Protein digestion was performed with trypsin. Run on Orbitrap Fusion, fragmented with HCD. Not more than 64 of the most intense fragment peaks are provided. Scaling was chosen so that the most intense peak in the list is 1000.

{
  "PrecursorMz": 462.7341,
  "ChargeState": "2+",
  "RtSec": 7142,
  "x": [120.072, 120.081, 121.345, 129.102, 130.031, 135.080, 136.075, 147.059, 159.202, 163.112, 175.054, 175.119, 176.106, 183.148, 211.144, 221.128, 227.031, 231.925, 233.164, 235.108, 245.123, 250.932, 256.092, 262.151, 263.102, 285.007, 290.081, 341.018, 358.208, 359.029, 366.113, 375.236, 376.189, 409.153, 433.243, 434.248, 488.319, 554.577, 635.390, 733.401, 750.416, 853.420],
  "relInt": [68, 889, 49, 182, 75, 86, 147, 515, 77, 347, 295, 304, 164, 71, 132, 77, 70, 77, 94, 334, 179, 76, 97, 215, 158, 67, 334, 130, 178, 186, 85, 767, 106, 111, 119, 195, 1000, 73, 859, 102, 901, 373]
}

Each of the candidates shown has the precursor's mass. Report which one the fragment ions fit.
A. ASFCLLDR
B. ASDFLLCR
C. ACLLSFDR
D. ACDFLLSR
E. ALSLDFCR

ACDFLLSR, listed as D. The b and y ions that match come to 3 for A, 2 for B, 4 for C, 9 for D and 2 for E.

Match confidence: 0.99
Matched peaks: 175.12: y1; 262.15: y2; 375.24: y3; 488.32: y4; 635.39: y5; 750.42: y6; 853.42: y7; 175.05: b2; 290.08: b3; 245.12: y2-NH3; 358.21: y3-NH3; 147.06: a2; 235.11: internal DF-CO; 263.10: internal DF; 366.11: internal CDF; 376.19: internal DFL; 120.08: immonium F